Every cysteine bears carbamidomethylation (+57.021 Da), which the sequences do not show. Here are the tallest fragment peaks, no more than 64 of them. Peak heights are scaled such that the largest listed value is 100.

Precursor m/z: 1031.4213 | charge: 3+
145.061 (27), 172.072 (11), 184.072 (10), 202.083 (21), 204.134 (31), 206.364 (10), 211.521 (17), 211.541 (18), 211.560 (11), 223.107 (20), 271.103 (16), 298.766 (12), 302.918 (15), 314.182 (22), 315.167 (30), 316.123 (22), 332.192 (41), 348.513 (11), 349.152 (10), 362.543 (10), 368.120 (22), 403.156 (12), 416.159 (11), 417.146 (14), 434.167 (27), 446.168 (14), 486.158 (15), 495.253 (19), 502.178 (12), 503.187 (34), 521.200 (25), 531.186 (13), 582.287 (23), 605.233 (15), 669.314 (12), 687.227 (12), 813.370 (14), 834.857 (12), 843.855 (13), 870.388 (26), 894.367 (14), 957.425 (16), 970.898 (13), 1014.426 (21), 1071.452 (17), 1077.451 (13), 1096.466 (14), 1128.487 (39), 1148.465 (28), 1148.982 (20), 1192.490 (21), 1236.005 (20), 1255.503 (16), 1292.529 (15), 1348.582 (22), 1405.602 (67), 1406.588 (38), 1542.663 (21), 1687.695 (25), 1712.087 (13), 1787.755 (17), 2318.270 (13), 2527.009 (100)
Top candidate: SGGNSYGSSGSSYNTGSHGGYGGGSGGSSSYQGK
P(correct): 0.99
Theoretical neutral mass: 3091.2412 Da; Precursor error: +0.3 ppm; Share of listed intensity explained: 56%; Bond coverage: 21 of 33; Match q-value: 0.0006; From protein: Interleukin enhancer-binding factor 3 isoform X1 (Ilf3, A0A9J7FV24); Residues: 839-872; Protein's organism: Cricetulus griseus; Measured neutral mass: 3091.242 Da
Interpreted peaks:
145.061 27 b2
172.072 11 int(GN)
184.072 10 b3-H2O
202.083 21 b3
204.134 31 y2
206.364 10 unknown
211.521 17 unknown
211.541 18 unknown
211.560 11 unknown
223.107 20 unknown
271.103 16 unknown
298.766 12 unknown
302.918 15 unknown
314.182 22 y3-H2O
315.167 30 y3-NH3
316.123 22 b4
332.192 41 y3
348.513 11 unknown
349.152 10 int(YQG)
362.543 10 unknown
368.120 22 unknown
403.156 12 b5
416.159 11 unknown
417.146 14 unknown
434.167 27 unknown
446.168 14 unknown
486.158 15 unknown
495.253 19 y4
502.178 12 unknown
503.187 34 unknown
521.200 25 unknown
531.186 13 unknown
582.287 23 y5
605.233 15 b7-H2O
669.314 12 y6
687.227 12 unknown
813.370 14 y8
834.857 12 y19-H2O 2+
843.855 13 y19 2+
870.388 26 y9
894.367 14 y20 2+
957.425 16 y10
970.898 13 unknown
1014.426 21 unknown
1071.452 17 y12
1077.451 13 unknown
1096.466 14 unknown
1128.487 39 y13
1148.465 28 y25 2+
1148.982 20 unknown
1192.490 21 unknown
1236.005 20 unknown
1255.503 16 y28-NH3 2+
1292.529 15 unknown
1348.582 22 y15
1405.602 67 y16
1406.588 38 unknown
1542.663 21 y17
1687.695 25 unknown
1712.087 13 unknown
1787.755 17 y20
2318.270 13 unknown
2527.009 100 y28

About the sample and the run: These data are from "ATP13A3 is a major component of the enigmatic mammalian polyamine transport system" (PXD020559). Material from Cricetulus griseus was analysed. The study asks why mutant Chinese hamster ovary cells (CHO-MG) take up less polyamine and resist the polyamine synthesis inhibitor MGBG. Label-free membrane proteomics compared four biological replicates each of wild-type CHO and CHO-MG cells, alongside genome sequencing and knockdown or complementation of ATP13A3. Cleaved with trypsin. Data were collected on Q Exactive HF. Note that fragments of known charge are reported as if singly charged.